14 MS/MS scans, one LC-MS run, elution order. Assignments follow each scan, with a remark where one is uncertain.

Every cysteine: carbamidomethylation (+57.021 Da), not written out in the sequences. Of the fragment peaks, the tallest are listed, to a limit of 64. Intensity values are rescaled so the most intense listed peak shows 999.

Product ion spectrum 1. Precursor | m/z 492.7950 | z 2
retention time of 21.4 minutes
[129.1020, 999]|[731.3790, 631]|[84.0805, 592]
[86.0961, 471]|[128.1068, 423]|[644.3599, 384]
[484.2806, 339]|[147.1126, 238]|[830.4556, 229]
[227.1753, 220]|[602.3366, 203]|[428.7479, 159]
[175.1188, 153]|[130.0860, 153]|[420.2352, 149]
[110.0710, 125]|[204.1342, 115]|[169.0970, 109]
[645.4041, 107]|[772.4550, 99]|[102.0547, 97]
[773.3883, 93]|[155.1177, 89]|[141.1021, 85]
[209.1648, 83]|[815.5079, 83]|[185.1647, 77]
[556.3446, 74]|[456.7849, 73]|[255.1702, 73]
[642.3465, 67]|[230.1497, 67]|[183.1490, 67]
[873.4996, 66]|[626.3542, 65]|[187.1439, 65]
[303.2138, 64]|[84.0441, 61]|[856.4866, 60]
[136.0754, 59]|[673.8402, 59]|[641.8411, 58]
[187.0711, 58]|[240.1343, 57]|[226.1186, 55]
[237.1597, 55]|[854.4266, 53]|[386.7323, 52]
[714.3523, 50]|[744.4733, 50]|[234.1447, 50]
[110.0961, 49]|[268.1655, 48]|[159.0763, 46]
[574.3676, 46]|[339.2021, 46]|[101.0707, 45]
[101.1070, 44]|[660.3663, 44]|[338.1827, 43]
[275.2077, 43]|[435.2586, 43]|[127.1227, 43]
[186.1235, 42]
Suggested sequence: unknown

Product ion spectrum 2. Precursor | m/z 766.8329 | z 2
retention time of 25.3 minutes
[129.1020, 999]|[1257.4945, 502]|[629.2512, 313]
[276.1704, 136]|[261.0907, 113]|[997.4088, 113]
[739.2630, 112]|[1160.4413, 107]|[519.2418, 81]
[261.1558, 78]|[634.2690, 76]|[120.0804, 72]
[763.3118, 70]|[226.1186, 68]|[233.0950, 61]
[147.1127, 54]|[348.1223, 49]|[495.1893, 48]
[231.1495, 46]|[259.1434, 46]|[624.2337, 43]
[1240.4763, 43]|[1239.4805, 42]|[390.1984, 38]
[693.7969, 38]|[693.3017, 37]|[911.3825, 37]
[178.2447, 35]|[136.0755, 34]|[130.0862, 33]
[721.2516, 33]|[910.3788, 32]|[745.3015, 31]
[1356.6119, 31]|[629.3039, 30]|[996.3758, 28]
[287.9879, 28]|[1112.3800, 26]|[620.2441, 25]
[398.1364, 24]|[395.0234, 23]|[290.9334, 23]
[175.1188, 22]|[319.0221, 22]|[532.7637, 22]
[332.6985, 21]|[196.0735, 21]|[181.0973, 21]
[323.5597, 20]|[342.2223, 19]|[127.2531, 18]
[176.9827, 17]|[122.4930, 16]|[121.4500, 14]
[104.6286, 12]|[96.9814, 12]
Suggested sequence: FKPM(diox)SFEDEENK
Confidence in the match: good
Molecular formula: C66H97N15O25S
Error: +0.8 ppm
Matched intensity: 84%
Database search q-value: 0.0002
Order not fixed by the main ion series: none
Assigned peaks: 120.08 [imm F] | 129.10 [y1-H2O] | 130.09 [y1-NH3] | 147.11 [y1] | 233.10 [internal PM(diox)-CO] | 259.14 [b2-NH3] | 261.09 [internal PM(diox)] | 261.16 [y2] | 276.17 [b2] | 348.12 [internal PM(diox)S] | 390.20 [y3] | 398.14 [internal M(diox)SF] | 495.19 [internal PM(diox)SF] | 519.24 [y4] | 620.24 [y10-H2O++] | 624.23 [internal PM(diox)SFE] | 629.25 [y10++] | 634.27 [y5] | 693.30 [y11++] | 693.80 [y11++ M+1] | 739.26 [internal PM(diox)SFED] | 745.30 [y6-H2O] | 763.31 [y6] | 910.38 [y7] | 911.38 [y7 M+1] | 997.41 [y8] | 1160.44 [y9] | 1239.48 [y10-H2O] | 1240.48 [y10-NH3] | 1257.49 [y10]

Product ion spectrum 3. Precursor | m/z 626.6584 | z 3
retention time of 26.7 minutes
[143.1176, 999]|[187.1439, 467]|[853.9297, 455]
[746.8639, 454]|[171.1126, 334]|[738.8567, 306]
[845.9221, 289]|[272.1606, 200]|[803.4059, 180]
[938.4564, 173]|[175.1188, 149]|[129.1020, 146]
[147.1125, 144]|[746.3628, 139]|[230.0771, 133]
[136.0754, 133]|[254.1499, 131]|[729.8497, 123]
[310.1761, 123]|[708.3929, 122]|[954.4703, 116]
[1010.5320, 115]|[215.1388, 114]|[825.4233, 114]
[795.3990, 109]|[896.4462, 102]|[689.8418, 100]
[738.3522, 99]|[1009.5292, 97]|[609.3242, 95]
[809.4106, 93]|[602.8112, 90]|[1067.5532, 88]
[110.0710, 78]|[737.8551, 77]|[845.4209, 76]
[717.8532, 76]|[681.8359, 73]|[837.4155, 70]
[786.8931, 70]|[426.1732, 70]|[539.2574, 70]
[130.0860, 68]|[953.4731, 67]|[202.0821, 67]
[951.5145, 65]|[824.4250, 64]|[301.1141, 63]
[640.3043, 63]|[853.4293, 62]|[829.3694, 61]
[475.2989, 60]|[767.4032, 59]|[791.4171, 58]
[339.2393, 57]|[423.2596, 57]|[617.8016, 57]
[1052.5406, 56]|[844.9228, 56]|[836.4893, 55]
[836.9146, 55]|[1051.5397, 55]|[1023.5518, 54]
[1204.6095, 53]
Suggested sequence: GITINSSHIEYETEKR selected as M+1
Confidence in the match: good
Molecular formula: C80H129N23O29
Matched intensity: 55%
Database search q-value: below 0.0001
Order not fixed by the main ion series: G1-I2, Y11-K15
Assigned peaks: 110.07 [imm H] | 136.08 [imm Y] | 143.12 [a2] | 171.11 [b2] | 175.12 [y1] | 254.15 [b3-H2O] | 272.16 [b3] | 602.81 [y9++] | 689.84 [y11++] | 737.86 [y12-H2O++] | 738.35 [y12-NH3++] | 738.86 [y12-NH3++ M+1] | 746.86 [y12++] | 803.41 [y13++] | 825.42 [y6] | 844.92 [y14-H2O++] | 845.42 [y14-NH3++] | 845.92 [y14-NH3++ M+1] | 853.93 [y14++] | 954.47 [y7] | 1052.54 [b10] | 1067.55 [y8] | 1204.61 [y9]

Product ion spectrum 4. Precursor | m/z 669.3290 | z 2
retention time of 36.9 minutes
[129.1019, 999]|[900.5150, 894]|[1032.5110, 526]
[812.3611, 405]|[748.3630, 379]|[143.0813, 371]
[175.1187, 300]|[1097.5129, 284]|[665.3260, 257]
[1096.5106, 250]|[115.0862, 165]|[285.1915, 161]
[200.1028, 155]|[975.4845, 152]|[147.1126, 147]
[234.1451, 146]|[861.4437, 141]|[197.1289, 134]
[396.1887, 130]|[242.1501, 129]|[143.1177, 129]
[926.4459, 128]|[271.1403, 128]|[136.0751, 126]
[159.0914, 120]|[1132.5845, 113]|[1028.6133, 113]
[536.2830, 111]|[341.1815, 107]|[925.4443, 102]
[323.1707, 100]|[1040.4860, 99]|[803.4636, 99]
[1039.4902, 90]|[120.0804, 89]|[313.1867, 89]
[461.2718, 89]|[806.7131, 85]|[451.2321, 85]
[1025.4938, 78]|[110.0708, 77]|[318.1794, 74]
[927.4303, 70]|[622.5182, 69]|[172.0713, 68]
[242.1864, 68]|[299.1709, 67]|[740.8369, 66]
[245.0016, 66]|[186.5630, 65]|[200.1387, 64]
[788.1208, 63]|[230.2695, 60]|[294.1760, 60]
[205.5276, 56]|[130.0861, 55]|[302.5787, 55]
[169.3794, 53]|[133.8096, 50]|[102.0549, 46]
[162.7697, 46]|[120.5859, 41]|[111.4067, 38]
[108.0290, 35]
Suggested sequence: AAVGNIM(ox)EAFE(me)R
Confidence in the match: fair
Close rivals: AAVGNIM(ox)E(me)AFER, speculative
The peaks do not settle the modification site.
Assigned peaks under the best match: 102.05 [imm E] | 115.09 [a2] | 120.08 [imm F] | 143.08 [b2] | 175.12 [y1] | 242.15 [b3] | 271.14 [internal VGN] | 299.17 [b4] | 318.18 [y2] | 396.19 [b5-NH3] | 536.28 [y4] | 665.33 [y5] | 748.36 [y6-CH4SO] | 812.36 [y6] | 861.44 [y7-CH4SO] | 925.44 [y7] | 975.48 [y8-CH4SO] | 1032.51 [y9-CH4SO] | 1039.49 [y8] | 1040.49 [y8 M+1] | 1096.51 [y9] | 1097.51 [y9 M+1]

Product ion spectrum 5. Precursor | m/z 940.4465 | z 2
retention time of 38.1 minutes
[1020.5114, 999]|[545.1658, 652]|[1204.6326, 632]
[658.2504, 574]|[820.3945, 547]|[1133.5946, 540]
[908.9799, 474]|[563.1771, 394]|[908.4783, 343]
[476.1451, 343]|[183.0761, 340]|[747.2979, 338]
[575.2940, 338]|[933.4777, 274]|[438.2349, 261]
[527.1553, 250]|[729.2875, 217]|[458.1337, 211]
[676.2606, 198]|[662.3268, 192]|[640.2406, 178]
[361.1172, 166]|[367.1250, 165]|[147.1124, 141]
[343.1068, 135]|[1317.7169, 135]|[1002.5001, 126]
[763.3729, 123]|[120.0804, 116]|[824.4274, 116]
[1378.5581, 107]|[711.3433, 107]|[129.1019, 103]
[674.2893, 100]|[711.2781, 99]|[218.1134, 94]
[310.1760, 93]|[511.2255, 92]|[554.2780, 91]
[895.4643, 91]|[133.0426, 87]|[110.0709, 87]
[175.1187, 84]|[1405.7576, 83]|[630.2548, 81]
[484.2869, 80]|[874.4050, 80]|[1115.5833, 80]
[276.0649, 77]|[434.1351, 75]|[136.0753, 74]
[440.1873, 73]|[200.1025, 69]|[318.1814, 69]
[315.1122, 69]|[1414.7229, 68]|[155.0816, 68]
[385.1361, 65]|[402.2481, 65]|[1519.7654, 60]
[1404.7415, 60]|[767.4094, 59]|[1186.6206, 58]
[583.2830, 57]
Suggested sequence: (ac)-TGCDSLAISIGTSHGAYK
Confidence in the match: good
Molecular formula: C79H126N22O29S
Error: +0.1 ppm
Matched intensity: 71%
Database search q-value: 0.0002
Order not fixed by the main ion series: T1-C3, G15-A16
Assigned peaks: 110.07 [imm H] | 129.10 [y1-H2O] | 133.04 [imm C(cam)] | 136.08 [imm Y] | 147.11 [y1] | 183.08 [b2-H2O] | 276.06 [internal CD] | 310.18 [y2] | 343.11 [b3-H2O] | 361.12 [b3] | 438.23 [y4] | 458.13 [b4-H2O] | 476.15 [b4] | 545.17 [b5-H2O] | 563.18 [b5] | 575.29 [y5] | 658.25 [b6-H2O] | 662.33 [y6] | 676.26 [b6] | 729.29 [b7-H2O] | 747.30 [b7] | 763.37 [y7] | 820.39 [y8] | 933.48 [y9] | 1002.50 [y10-H2O] | 1020.51 [y10] | 1115.58 [y11-H2O] | 1133.59 [y11] | 1186.62 [y12-H2O] | 1204.63 [y12] | 1317.72 [y13] | 1404.74 [y14] | 1519.77 [y15]

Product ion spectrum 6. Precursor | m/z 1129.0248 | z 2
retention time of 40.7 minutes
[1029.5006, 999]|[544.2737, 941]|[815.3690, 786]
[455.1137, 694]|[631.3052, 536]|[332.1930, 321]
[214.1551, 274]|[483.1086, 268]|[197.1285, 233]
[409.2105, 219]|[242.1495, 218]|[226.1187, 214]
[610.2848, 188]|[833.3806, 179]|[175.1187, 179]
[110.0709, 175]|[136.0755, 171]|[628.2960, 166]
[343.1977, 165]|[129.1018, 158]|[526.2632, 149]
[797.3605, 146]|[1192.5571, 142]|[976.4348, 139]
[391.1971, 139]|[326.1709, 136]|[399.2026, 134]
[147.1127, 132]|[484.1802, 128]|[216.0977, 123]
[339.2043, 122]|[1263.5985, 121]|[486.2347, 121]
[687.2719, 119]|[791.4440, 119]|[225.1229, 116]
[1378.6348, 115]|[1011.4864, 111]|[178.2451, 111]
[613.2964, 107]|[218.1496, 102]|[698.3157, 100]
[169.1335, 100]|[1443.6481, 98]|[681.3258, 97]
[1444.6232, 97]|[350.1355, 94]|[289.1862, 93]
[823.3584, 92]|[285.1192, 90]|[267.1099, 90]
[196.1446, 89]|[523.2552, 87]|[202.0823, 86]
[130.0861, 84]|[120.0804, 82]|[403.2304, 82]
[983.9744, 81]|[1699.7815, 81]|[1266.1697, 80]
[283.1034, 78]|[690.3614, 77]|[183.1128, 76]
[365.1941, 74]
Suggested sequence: QLTTNSAYDAYPVW(ox)SPDGQK
Confidence in the match: fair
Assigned peaks: 129.10 [y1-H2O] | 130.09 [y1-NH3] | 136.08 [imm Y] | 147.11 [y1] | 169.13 [internal PV-CO] | 197.13 [internal PV] | 202.08 [internal NS] | 214.16 [a2] | 216.10 [internal TN] | 225.12 [b2-NH3] | 242.15 [b2] | 326.17 [b3-NH3] | 332.19 [y3] | 343.20 [b3] | 350.14 [internal AYD] | 399.20 [internal PVW(ox)] | 486.23 [internal PVW(ox)S] | 526.26 [y5-H2O] | 544.27 [y5] | 613.30 [y6-H2O] | 628.30 [b6-NH3] | 631.31 [y6] | 698.32 [internal PVW(ox)SPD] | 815.37 [y7-H2O] | 833.38 [y7] | 976.43 [b9-H2O] | 1011.49 [y9-H2O] | 1029.50 [y9] | 1192.56 [y10] | 1263.60 [y11] | 1378.63 [y12]

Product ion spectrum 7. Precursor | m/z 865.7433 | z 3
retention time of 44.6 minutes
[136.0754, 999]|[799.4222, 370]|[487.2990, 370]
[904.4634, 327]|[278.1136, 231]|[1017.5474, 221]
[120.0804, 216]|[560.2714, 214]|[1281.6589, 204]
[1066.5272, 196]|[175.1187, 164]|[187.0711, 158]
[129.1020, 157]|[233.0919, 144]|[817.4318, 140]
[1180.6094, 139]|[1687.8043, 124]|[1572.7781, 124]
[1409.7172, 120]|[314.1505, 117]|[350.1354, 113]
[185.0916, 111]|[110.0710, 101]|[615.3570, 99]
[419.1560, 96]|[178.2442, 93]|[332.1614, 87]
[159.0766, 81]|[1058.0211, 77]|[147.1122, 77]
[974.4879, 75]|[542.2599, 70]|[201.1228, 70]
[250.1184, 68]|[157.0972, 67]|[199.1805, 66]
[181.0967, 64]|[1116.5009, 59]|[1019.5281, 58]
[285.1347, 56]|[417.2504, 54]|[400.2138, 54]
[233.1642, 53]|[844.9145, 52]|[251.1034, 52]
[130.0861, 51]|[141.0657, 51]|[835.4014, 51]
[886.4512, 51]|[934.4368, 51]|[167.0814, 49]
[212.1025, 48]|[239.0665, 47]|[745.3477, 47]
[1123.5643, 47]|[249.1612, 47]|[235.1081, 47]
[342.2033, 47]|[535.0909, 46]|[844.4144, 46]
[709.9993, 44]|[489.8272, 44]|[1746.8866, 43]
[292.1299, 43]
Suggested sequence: GEYNPSFLDYQTYLSW(ox)QPSKR
Confidence in the match: good
Molecular formula: C119H167N29O37
Error: +0.1 ppm
Matched intensity: 76%
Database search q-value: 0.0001
Order not fixed by the main ion series: G1-E2, P5-S6, F7-L8, P18-K20
Assigned peaks: 120.08 [imm F] | 136.08 [imm Y] | 157.10 [internal PS-CO] | 159.08 [a2] | 167.08 [internal PS-H2O] | 175.12 [y1] | 185.09 [internal PS] | 187.07 [b2] | 201.12 [internal LS] | 212.10 [internal NP] | 235.11 [internal SF] | 250.12 [internal YN-CO] | 278.11 [internal YN] | 292.13 [internal YQ] | 314.15 [internal PSF-H2O] | 332.16 [internal PSF] | 350.14 [b3] | 400.21 [y6-H2O++] | 487.30 [y4] | 560.27 [internal PSFLD] | 615.36 [y5] | 799.42 [y6-H2O] | 817.43 [y6] | 835.40 [y13-H2O++] | 844.41 [y13++] | 844.91 [y13++ M+1] | 886.45 [y7-H2O] | 904.46 [y7] | 974.49 [y15++] | 1017.55 [y8] | 1058.02 [y17-NH3++] | 1066.53 [y17++] | 1180.61 [y9] | 1281.66 [y10] | 1409.72 [y11] | 1572.78 [y12] | 1687.80 [y13]

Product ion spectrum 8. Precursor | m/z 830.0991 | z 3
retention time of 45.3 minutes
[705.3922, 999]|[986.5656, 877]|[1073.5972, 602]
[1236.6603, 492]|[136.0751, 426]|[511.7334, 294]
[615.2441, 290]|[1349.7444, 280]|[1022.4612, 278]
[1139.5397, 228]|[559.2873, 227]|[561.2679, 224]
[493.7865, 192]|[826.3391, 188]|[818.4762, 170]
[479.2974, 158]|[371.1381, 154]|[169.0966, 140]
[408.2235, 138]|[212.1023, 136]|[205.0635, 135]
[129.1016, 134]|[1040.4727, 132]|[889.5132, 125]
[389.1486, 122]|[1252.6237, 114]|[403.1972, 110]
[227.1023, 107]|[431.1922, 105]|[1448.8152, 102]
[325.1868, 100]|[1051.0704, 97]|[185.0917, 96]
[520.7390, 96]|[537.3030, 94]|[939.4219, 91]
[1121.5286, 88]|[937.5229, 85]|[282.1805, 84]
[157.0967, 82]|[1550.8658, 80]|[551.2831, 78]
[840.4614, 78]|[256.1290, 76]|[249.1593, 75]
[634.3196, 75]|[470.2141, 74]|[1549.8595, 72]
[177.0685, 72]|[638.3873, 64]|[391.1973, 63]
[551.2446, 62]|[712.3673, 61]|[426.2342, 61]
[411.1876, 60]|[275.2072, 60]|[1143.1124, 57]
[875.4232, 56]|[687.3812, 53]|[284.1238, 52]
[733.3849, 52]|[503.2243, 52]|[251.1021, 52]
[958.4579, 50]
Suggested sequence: M(ox)GPSPEPNLTVLYSPALPEGFKK
Confidence in the match: firm
Molecular formula: C114H178N26O34S
Error: +1.4 ppm
Matched intensity: 84%
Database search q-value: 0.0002
Order not fixed by the main ion series: M1-G2, P3-S4, P5-E6, P7-N8, P18-E19, G20-F21
Assigned peaks: 129.10 [y1-H2O] | 136.08 [imm Y] | 157.10 [internal PS-CO] | 169.10 [internal PA] | 177.07 [a2] | 185.09 [internal PS] | 205.06 [b2] | 212.10 [internal PN] | 227.10 [internal PE] | 251.10 [internal YS] | 256.13 [internal SPA] | 275.21 [y2] | 282.18 [internal PAL] | 284.12 [internal PEG] | 325.19 [internal PNL] | 371.14 [b4-H2O] | 389.15 [b4] | 411.19 [internal PSPE] | 426.23 [internal PNLT] | 431.19 [internal PEGF] | 479.30 [y4] | 493.79 [y9++] | 537.30 [y10++] | 551.24 [b6-CH4SO] | 551.28 [internal PEPNL] | 559.29 [internal PEGFK] | 615.24 [b6] | 638.39 [internal PNLTVL] | 687.38 [y6-H2O] | 705.39 [y6] | 818.48 [y7] | 826.34 [b8] | 875.42 [b9-CH4SO] | 889.51 [y8] | 937.52 [y17++] | 939.42 [b9] | 986.57 [y9] | 1022.46 [b10-H2O] | 1040.47 [b10] | 1073.60 [y10] | 1121.53 [b11-H2O] | 1139.54 [b11] | 1236.66 [y11] | 1252.62 [b12] | 1349.74 [y12] | 1448.82 [y13] | 1549.86 [y14] | 1550.87 [y14 M+1]

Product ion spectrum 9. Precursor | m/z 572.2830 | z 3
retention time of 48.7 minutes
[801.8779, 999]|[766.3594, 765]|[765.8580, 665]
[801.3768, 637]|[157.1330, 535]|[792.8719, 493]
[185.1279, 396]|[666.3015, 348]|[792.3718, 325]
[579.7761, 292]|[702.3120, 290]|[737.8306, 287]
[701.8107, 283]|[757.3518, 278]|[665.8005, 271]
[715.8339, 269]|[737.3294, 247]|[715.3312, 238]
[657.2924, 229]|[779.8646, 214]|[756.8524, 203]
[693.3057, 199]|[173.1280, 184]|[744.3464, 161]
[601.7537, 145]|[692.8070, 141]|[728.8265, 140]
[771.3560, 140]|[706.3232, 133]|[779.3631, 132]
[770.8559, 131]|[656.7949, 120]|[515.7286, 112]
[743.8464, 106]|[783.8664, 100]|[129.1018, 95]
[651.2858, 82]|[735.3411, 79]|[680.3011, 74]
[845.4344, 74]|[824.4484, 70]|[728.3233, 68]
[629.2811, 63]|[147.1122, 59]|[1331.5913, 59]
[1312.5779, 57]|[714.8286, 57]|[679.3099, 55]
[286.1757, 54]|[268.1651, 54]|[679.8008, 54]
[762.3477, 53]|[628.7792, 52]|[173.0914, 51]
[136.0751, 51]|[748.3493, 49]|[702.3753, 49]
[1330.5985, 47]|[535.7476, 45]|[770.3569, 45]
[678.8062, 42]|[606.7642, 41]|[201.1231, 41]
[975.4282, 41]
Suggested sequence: IATVGDAIAYIQENAK + a calcium ion in place of two protons (+37.947 Da) (site open)
Confidence in the match: tentative
Assigned peaks: 129.10 [y1-H2O] | 136.08 [imm Y] | 147.11 [y1] | 157.13 [a2] | 173.09 [internal AT] | 185.13 [b2] | 201.12 [y2-NH3] | 268.17 [b3-H2O] | 286.18 [b3] | 628.78 [y11-NH3++] | 629.28 [y11-NH3++ M+1] | 656.79 [y12-H2O++] | 657.29 [y12-NH3++] | 665.80 [y12++] | 666.30 [y12++ M+1] | 702.38 [y6] | 706.32 [y13-H2O++] | 715.33 [y13++] | 715.83 [y13++ M+1] | 756.85 [y14-H2O++] | 757.35 [y14-NH3++] | 765.86 [y14++] | 766.36 [y14++ M+1] | 779.36 [b8] | 792.37 [y15-H2O++] | 792.87 [y15-NH3++] | 801.38 [y15++] | 801.88 [y15++ M+1] | 1312.58 [y12-H2O] | 1330.60 [y12] | 1331.59 [y12 M+1]

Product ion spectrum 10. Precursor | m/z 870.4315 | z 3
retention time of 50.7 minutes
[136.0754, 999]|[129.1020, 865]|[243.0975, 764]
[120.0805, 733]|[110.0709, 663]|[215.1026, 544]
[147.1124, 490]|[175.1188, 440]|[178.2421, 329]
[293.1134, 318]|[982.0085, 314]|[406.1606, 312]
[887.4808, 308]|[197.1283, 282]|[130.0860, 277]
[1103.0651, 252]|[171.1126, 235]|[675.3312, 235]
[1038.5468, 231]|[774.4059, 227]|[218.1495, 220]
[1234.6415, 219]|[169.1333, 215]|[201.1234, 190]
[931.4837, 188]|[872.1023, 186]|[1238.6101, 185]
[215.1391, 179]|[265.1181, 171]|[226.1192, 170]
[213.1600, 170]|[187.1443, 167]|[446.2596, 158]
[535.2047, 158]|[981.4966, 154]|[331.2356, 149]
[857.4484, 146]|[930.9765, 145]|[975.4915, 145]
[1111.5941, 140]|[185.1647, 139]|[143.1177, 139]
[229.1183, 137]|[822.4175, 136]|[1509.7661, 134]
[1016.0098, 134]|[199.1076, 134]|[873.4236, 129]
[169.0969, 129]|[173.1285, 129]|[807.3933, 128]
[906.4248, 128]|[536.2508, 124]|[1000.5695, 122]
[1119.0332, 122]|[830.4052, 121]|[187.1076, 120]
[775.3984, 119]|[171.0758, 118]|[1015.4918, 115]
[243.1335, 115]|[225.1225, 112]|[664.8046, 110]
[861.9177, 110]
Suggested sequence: (ac)-AEYELTFADKFDHIIVNDDLAK
Confidence in the match: good
Molecular formula: C119H177N27O39
Error: +1.1 ppm
Matched intensity: 67%
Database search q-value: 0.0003
Order not fixed by the main ion series: A1-E2, A8-H13, N17-D18
Assigned peaks: 110.07 [imm H] | 120.08 [imm F] | 129.10 [y1-H2O] | 130.09 [y1-NH3] | 136.08 [imm Y] | 147.11 [y1] | 185.16 [internal IV-CO] | 187.14 [internal LT-CO] | 197.13 [internal LT-H2O] | 201.12 [y2-NH3] | 213.16 [internal IV] | 215.10 [a2] | 215.14 [internal LT] | 218.15 [y2] | 225.12 [internal EL-H2O] | 229.12 [internal DL] | 243.10 [b2] | 243.13 [internal EL] | 265.12 [internal EY-CO] | 293.11 [internal EY] | 331.24 [y3] | 406.16 [b3] | 446.26 [y4] | 535.20 [b4] | 675.33 [y6] | 774.41 [y7] | 857.45 [y15++] | 861.92 [b14++] | 887.48 [y8] | 930.98 [y16++] | 931.48 [y16++ M+1] | 981.50 [y17++] | 1000.57 [y9] | 1016.01 [b17-H2O++] | 1234.64 [y11-H2O]

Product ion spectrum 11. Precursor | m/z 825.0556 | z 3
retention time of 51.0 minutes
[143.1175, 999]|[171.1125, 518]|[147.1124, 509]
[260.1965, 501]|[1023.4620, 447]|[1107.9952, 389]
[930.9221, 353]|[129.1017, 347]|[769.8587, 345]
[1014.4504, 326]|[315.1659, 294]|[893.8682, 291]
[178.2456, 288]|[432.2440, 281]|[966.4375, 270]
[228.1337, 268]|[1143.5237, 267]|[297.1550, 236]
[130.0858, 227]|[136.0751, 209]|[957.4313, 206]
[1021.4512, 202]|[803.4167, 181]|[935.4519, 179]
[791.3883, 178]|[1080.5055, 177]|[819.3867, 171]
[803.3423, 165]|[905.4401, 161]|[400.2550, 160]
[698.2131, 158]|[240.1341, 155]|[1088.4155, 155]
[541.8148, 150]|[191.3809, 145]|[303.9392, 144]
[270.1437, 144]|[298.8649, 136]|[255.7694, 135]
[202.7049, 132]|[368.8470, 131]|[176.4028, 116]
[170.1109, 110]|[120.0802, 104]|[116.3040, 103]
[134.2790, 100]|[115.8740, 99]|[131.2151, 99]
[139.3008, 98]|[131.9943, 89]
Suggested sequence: GIGSINAGGSPLYVVDGSPFDGDIK and a calcium ion in place of two protons (+37.947 Da), position not fixed by the fragments
Confidence in the match: good
Assigned peaks: 120.08 [imm F] | 129.10 [y1-H2O] | 130.09 [y1-NH3] | 136.08 [imm Y] | 143.12 [a2] | 147.11 [y1] | 171.11 [b2] | 228.13 [b3] | 260.20 [y2] | 297.16 [b4-H2O] | 315.17 [b4] | 432.24 [y4] | 791.39 [y7] | 819.39 [prec-NH3+++] | 930.92 [y18++] | 935.45 [y9] | 957.43 [y19-H2O++] | 966.44 [y19++] | 1014.45 [y20-H2O++] | 1023.46 [y20++] | 1088.42 [y10] | 1143.52 [y23-NH3++]

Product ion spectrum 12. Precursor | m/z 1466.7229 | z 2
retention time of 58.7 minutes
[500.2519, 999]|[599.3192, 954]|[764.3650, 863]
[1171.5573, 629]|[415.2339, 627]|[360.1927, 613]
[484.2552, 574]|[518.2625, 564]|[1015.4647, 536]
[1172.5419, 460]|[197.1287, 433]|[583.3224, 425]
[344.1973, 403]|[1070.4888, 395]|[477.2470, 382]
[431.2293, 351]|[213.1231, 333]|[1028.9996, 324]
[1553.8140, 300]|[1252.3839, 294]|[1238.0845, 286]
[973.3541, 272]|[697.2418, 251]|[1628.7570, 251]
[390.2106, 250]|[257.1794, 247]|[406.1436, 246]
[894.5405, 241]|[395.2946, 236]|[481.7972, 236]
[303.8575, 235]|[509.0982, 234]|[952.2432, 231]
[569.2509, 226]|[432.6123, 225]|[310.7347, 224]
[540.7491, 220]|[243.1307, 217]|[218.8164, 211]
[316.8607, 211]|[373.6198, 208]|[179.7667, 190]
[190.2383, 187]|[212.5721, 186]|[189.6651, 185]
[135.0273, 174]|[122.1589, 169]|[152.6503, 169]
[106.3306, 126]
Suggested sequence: (ac)-VAFASVM(ox)LPFALNVQDGVHTNADGLCK
Confidence in the match: tentative
Assigned peaks: 213.12 [b2] | 360.19 [b3] | 431.23 [b4] | 477.25 [y4] | 500.25 [b5-H2O] | 518.26 [b5] | 599.32 [b6-H2O] | 764.37 [b7] | 1015.46 [y9] | 1171.56 [y11]

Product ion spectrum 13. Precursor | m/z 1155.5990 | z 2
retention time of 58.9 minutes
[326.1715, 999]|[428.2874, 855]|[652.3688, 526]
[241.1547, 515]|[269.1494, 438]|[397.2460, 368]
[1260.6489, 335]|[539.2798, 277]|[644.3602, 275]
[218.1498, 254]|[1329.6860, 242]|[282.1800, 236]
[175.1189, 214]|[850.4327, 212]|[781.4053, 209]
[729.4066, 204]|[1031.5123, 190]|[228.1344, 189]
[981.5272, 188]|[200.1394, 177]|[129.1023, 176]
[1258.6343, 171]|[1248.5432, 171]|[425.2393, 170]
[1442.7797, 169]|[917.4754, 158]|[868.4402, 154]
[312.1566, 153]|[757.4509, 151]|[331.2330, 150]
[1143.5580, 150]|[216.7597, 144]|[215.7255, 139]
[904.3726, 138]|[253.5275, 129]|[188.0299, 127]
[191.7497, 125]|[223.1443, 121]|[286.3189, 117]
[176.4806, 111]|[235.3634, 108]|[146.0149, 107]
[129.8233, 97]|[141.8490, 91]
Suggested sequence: (+26)-EIGVNLESLAVQNCISEPLAK
Confidence in the match: good
Error: -4.4 ppm
Matched intensity: 73%
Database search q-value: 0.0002
Order not fixed by the main ion series: E1-I2, V11-Q12, S16-E17, A20-K21
Assigned peaks: 129.10 [y1-H2O] | 200.14 [y2-H2O] | 218.15 [y2] | 228.13 [internal NL] | 241.15 [a2] | 269.15 [b2] | 282.18 [internal PLA] | 326.17 [b3] | 331.23 [y3] | 397.25 [a4] | 425.24 [b4] | 428.29 [y4] | 539.28 [b5] | 644.36 [y6] | 652.37 [b6] | 757.45 [y7] | 781.41 [b7] | 850.43 [b8-H2O] | 868.44 [b8] | 917.48 [y8] | 981.53 [b9] | 1031.51 [y9] | 1258.63 [y11] | 1329.69 [y12] | 1442.78 [y13]

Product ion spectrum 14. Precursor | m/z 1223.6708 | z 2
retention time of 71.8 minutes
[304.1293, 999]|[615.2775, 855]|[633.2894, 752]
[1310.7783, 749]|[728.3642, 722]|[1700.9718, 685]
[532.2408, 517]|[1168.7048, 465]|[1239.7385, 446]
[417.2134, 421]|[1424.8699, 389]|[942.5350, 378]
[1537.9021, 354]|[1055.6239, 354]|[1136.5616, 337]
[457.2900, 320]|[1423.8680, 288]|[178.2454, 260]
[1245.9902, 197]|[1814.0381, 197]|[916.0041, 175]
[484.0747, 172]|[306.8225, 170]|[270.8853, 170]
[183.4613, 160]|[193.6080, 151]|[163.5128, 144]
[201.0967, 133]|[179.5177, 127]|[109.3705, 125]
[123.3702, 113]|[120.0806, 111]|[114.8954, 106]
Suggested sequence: (+26)-YNIDTIYNLAALLSVVAEGKPR
Confidence in the match: good
Error: +0.1 ppm
Matched intensity: 80%
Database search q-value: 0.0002
Order not fixed by the main ion series: Y1-N2, S14-E18, G19-R22
Assigned peaks: 304.13 [b2] | 417.21 [b3] | 457.29 [y4] | 532.24 [b4] | 615.28 [b5-H2O] | 633.29 [b5] | 728.36 [b6-H2O] | 942.54 [y9] | 1055.62 [y10] | 1136.56 [b9] | 1168.70 [y11] | 1239.74 [y12] | 1310.78 [y13] | 1423.87 [y14] | 1424.87 [y14 M+1] | 1537.90 [y15] | 1700.97 [y16] | 1814.04 [y17]

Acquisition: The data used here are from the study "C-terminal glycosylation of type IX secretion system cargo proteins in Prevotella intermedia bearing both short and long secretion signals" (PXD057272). The sample was prepared from Prevotella intermedia ATCC 25611 = DSM 20706. Peptides were generated by digestion with trypsin. MS/MS acquired on Orbitrap Fusion Lumos.